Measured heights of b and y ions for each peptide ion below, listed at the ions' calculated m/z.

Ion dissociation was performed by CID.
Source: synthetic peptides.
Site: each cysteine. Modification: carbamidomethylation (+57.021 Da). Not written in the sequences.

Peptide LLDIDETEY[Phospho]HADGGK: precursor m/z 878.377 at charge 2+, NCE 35
261.156:11% [y3] 342.202:34% [b3] 376.183:11% [y4]
447.220:12% [y5] 455.286:6% [b4] 529.203:4% [y9++]
570.313:13% [b5] 584.279:35% [y6] 593.724:8% [y10++]
651.238:21% [y11++] 690.790:21% [b11++] 699.356:23% [b6]
707.780:58% [y12++] 748.303:3% [b12++] 765.293:100% [y13++]
776.814:3% [b13++] 800.404:5% [b7] 805.325:3% [b14++]
821.835:22% [y14++] 827.308:47% [y7] 929.446:5% [b8]
956.351:25% [y8] 1057.399:63% [y9] 1172.476:5% [b9]
1186.441:15% [y10] 1301.468:54% [y11] 1309.535:10% [b10]
1380.572:12% [b11] 1414.552:7% [y12] 1495.599:31% [b12]
1529.579:12% [y13] 1552.620:3% [b13] 1609.642:3% [b14]

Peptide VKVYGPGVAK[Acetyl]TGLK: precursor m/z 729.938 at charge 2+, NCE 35
228.171:9% [b2] 260.197:1% [y2] 317.218:3% [y3]
327.239:15% [b3] 418.266:7% [y4] 456.779:3% [y9++]
485.290:5% [y10++] 490.302:14% [b4] 547.324:19% [b5]
566.822:3% [y11++] 571.832:3% [b11++] 588.372:7% [y5]
600.343:2% [b12++] 616.356:6% [y12++] 644.377:2% [b6]
656.885:1% [b13++] 659.409:22% [y6] 680.403:24% [y13++]
701.398:4% [b7] 758.477:3% [y7] 800.466:12% [b8]
815.499:4% [y8] 871.504:4% [b9] 912.551:75% [y9]
969.573:94% [y10] 1041.609:7% [b10] 1132.636:100% [y11]
1142.657:5% [b11] 1199.678:2% [b12] 1231.704:67% [y12]
1312.762:7% [b13]

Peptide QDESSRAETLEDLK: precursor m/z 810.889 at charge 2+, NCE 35
260.197:31% [y2] 375.224:12% [y3] 504.266:12% [y4]
537.793:12% [y9++] 559.260:6% [b10++] 581.309:12% [y10++]
623.781:19% [b11++] 624.825:12% [y11++] 681.294:38% [b12++]
689.346:100% [y12++] 703.301:12% [b6] 718.398:38% [y6]
737.836:19% [b13++] 774.338:25% [b7] 903.380:19% [b8]
918.478:12% [y8] 1004.428:12% [b9] 1074.579:12% [y9]
1117.512:19% [b10] 1161.611:19% [y10] 1246.555:19% [b11]
1248.643:25% [y11] 1361.582:81% [b12] 1474.666:19% [b13]

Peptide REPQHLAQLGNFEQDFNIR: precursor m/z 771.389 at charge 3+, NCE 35
286.151:8% [b2] 288.203:10% [y2] 324.664:17% [b5++]
381.206:29% [b6++] 383.204:4% [b3] 402.246:12% [y3]
416.725:29% [b7++] 480.754:100% [b8++] 511.262:33% [b4]
534.759:2% [y8++] 537.296:75% [b9++] 549.314:31% [y4]
565.807:31% [b10++] 591.781:10% [y9++] 620.291:4% [y10++]
622.828:58% [b11++] 648.321:46% [b5] 664.341:33% [y5]
676.833:23% [y11++] 696.363:52% [b12++] 740.863:29% [y12++]
761.405:87% [b6] 776.381:4% [y13++] 792.400:40% [y6]
824.913:27% [b14++] 832.442:29% [b7] 882.427:42% [b15++]
901.453:17% [y15++] 921.442:69% [y7] 955.961:13% [b16++]
960.501:23% [b8] 965.482:12% [y16++] 1012.982:38% [b17++]
1014.008:33% [y17++] 1068.511:35% [y8] 1069.524:46% [b18++]
1073.585:19% [b9] 1078.530:8% [y18++] 1130.607:10% [b10]
1182.554:19% [y9] 1239.575:52% [y10] 1244.649:4% [b11]
1352.659:17% [y11] 1480.718:8% [y12] 1551.755:8% [y13]

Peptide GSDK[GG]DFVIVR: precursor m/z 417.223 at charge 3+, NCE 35
145.061:1% [b2] 175.119:4% [y1] 194.139:11% [y3++]
243.674:17% [y4++] 260.088:1% [b3] 274.187:23% [y2]
309.130:2% [b5++] 317.208:9% [y5++] 374.721:2% [y6++]
382.664:28% [b6++] 387.271:100% [y3] 432.198:60% [b7++]
486.340:27% [y4] 488.740:15% [b8++] 495.790:1% [y7++]
502.226:3% [b4] 538.275:2% [b9++] 553.304:10% [y8++]
617.253:7% [b5] 633.408:2% [y5] 748.435:2% [y6]
764.321:13% [b6] 863.389:6% [b7]

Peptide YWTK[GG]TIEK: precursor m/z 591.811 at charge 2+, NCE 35
276.155:3% [y2] 350.150:34% [b2] 389.239:5% [y3]
417.240:5% [y6++] 451.198:7% [b3] 490.287:13% [y4]
510.280:12% [y7++] 518.759:6% [b7++] 693.336:6% [b4]
732.425:20% [y5] 794.383:3% [b5] 833.473:100% [y6]
907.467:6% [b6] 1019.552:5% [y7] 1036.510:13% [b7]

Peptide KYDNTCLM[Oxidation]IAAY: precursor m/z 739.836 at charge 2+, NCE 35
253.118:9% [y2] 324.155:4% [y3] 407.193:3% [b3]
437.239:5% [y4] 521.235:4% [b4] 578.262:8% [b9++]
584.275:10% [y5] 613.781:28% [b10++] 622.283:6% [b5]
649.299:100% [b11++] 697.359:4% [y6] 782.314:6% [b6]
857.390:3% [y7] 895.398:8% [b7] 958.437:3% [y8]
1042.433:13% [b8] 1155.517:22% [b9] 1226.554:32% [b10]
1297.592:6% [b11] 1350.570:1% [y11]